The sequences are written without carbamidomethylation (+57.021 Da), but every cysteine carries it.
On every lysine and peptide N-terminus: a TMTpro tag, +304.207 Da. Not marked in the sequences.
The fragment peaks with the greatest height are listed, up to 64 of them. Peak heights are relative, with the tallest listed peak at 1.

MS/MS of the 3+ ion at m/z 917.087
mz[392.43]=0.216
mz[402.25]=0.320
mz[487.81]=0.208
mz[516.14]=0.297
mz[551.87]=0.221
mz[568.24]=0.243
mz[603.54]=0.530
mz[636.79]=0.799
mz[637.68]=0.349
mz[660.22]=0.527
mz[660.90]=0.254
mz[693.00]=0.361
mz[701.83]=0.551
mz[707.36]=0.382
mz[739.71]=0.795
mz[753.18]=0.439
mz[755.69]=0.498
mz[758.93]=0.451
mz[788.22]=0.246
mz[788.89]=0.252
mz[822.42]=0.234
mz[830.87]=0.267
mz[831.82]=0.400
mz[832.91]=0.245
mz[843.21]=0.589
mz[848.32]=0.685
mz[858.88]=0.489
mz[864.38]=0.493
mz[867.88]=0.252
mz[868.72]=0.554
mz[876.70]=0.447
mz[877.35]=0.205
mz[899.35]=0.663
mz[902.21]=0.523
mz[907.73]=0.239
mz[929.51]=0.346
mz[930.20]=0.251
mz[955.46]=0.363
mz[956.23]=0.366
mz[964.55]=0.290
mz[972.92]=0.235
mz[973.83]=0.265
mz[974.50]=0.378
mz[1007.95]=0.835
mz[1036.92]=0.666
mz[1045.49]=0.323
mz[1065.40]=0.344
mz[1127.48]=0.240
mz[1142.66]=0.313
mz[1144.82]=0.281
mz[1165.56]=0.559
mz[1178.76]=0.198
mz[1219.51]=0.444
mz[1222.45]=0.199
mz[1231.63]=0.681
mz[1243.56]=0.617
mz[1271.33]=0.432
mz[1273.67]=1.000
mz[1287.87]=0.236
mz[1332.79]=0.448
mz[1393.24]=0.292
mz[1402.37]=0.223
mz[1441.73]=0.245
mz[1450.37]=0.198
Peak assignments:
1273.67	b9
603.54	y5
660.22	y6
974.50	y9
929.51	b6
1045.49	b16^2
402.25	y3
516.14	y4
1144.82	b8
830.87	b12^2
788.22	y7
1127.48	b8-NH3
487.81	y9^2
Best candidate: NGPLNESQEEEEDGEQGSNLNR
Confidence in the match: very strong, 99%
Molecular formula: C103[13C]7H174N32[15N]2O48; Matched intensity: 19%; Bond coverage: 10 of 21; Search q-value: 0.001; Protein: Serine/threonine-protein kinase TAO3 (Taok3, Q8BYC6); Position in protein: 318-339; Organism: Mus musculus; Measured neutral mass: 2748.239 Da; Order not shown by the fragments: N1-E6, S7-Q8, G14-E15, L20-R22

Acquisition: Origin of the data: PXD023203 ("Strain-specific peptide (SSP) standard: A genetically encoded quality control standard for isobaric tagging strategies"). Sample source (organism): Mus musculus. Sample details: material: liver; mixed channels: liver from 8 mouse strains (129S1/SvImJ, A/J, C57BL/6J, CAST/EiJ, NOD/ShiLtJ, NZO/HlLtJ, PWK/PhJ, WSB/EiJ). enzyme=trypsin. The instrument in this experiment was Orbitrap Eclipse; ions were fragmented by CID. Low-resolution MS/MS; allow 0.5 m/z on fragment masses.